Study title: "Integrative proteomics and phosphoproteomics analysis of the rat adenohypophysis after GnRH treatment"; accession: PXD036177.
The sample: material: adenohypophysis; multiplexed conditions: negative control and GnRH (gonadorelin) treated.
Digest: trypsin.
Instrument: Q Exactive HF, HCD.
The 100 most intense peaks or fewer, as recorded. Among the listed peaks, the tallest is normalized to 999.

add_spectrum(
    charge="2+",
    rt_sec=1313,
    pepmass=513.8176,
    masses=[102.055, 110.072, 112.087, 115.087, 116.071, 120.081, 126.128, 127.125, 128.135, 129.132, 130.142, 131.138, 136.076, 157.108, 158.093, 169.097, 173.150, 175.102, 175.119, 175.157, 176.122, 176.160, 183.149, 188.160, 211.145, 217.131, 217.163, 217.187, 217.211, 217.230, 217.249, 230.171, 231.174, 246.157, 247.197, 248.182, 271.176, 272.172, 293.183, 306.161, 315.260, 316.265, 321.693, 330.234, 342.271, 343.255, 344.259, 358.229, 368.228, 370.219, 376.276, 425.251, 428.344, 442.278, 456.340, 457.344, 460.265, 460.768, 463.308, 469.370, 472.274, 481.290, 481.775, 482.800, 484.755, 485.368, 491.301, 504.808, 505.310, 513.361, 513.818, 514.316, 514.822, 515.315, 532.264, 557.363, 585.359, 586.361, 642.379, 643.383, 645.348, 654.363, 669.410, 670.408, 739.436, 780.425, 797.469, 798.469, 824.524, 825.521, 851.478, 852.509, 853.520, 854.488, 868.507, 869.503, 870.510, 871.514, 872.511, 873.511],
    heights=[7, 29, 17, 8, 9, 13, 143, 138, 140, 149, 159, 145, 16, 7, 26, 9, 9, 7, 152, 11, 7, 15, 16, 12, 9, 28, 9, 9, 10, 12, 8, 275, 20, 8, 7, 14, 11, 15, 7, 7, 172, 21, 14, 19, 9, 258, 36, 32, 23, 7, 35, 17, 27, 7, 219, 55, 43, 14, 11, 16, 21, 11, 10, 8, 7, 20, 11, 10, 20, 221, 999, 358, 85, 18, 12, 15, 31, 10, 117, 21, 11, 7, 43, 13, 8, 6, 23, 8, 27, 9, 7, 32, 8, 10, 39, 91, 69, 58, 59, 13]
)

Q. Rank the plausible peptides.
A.
* [TMT6plex]-QGGLGPIR (confident)

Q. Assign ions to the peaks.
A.
- 112.087: immonium R-NH3
- 126.128: reporter ion
- 127.125: reporter ion
- 128.135: reporter ion
- 129.132: reporter ion
- 130.142: reporter ion
- 131.138: reporter ion
- 157.108: y1-H2O
- 158.093: y1-NH3
- 175.119: y1
- 176.122: y1 13C
- 230.171: intact tag
- 231.174: intact tag 13C
- 271.176: y2-NH3
- 330.234: a1
- 358.229: b1
- 368.228: y3-NH3
- 425.251: y4-NH3
- 442.278: y4
- 472.274: b3
- 504.808: parent-H2O++
- 505.310: parent-NH3++
- 513.818: parent++
- 514.316: parent++ 13C
- 514.822: parent++ 13C2
- 557.363: a4
- 585.359: b4
- 586.361: b4 13C
- 642.379: b5
- 643.383: b5 13C
- 669.410: y7
- 670.408: y7 13C
- 739.436: b6
- 824.524: a7
- 825.521: a7 13C
- 852.509: b7
- 853.520: b7 13C

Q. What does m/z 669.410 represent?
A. The ion observed at m/z 669.410 is y7. It represents the last 7 residues (GGLGPIR), charge 1+.

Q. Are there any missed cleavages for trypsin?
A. Missed sites: 0.

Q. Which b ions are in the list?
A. b1, b3, b4, b5, b6 and b7.

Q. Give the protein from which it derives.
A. Peroxiredoxin-4 (Prdx4, Q9Z0V5), residues 168 to 175.